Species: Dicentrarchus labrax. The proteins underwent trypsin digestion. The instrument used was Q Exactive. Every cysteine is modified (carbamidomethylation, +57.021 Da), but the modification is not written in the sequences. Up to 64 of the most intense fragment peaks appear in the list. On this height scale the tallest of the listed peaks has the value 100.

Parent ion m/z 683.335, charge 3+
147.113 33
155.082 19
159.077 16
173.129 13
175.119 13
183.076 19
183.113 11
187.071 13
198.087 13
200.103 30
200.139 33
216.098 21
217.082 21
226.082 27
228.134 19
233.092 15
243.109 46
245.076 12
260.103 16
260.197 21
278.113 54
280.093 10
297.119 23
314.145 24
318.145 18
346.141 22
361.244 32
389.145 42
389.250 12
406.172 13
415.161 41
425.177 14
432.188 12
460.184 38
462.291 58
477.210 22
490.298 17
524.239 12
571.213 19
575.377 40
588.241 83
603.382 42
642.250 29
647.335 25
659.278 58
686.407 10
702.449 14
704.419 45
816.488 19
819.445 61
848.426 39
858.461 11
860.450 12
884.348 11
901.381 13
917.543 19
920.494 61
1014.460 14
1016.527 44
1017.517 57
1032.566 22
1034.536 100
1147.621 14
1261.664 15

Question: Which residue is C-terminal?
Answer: Lysine, written K.

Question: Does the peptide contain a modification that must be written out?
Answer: Yes. To be listed: cyclisation to pyroglutamate on the N-terminus.

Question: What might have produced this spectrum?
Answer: [-17.0265]-QAYNQAQNINTDEITTLK, probability 0.99

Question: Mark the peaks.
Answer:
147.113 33 [y1]
155.082 19 [a2]
159.077 16 [unknown]
173.129 13 [unknown]
175.119 13 [unknown]
183.076 19 [b2]
183.113 11 [unknown]
187.071 13 [unknown]
198.087 13 [int NT-H2O]
200.103 30 [int QA]
200.139 33 [int NI-CO]
216.098 21 [int NT]
217.082 21 [int TD]
226.082 27 [unknown]
228.134 19 [int NI]
233.092 15 [unknown]
243.109 46 [int NQ]
245.076 12 [int DE]
260.103 16 [unknown]
260.197 21 [y2]
278.113 54 [int YN]
280.093 10 [unknown]
297.119 23 [unknown]
314.145 24 [int NQA]
318.145 18 [a3]
346.141 22 [b3]
361.244 32 [y3]
389.145 42 [unknown]
389.250 12 [unknown]
406.172 13 [int YNQ]
415.161 41 [unknown]
425.177 14 [unknown]
432.188 12 [a4]
460.184 38 [b4]
462.291 58 [y4]
477.210 22 [int AYNQ]
490.298 17 [unknown]
524.239 12 [unknown]
571.213 19 [b5-NH3]
575.377 40 [y5]
588.241 83 [b5]
603.382 42 [unknown]
642.250 29 [b6-NH3]
647.335 25 [unknown]
659.278 58 [b6]
686.407 10 [y6-H2O]
702.449 14 [unknown]
704.419 45 [y6]
816.488 19 [unknown]
819.445 61 [y7]
848.426 39 [unknown]
858.461 11 [unknown]
860.450 12 [unknown]
884.348 11 [b8-NH3]
901.381 13 [b8]
917.543 19 [unknown]
920.494 61 [y8]
1014.460 14 [b9]
1016.527 44 [y9-H2O]
1017.517 57 [y9-NH3]
1032.566 22 [unknown]
1034.536 100 [y9]
1147.621 14 [y10]
1261.664 15 [y11]

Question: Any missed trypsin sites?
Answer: None.

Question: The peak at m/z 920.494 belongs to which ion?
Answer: The ion y8 gives the peak at m/z 920.494; it corresponds to the last 8 residues (TDEITTLK), charge 1+.

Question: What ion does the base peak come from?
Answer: The ion y9 accounts for m/z 1034.536: the last 9 residues (NTDEITTLK), charge 1+.

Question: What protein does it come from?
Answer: Apolipoprotein A-I (LOC127362115, A0A8P4GDQ8), residues 218 to 235.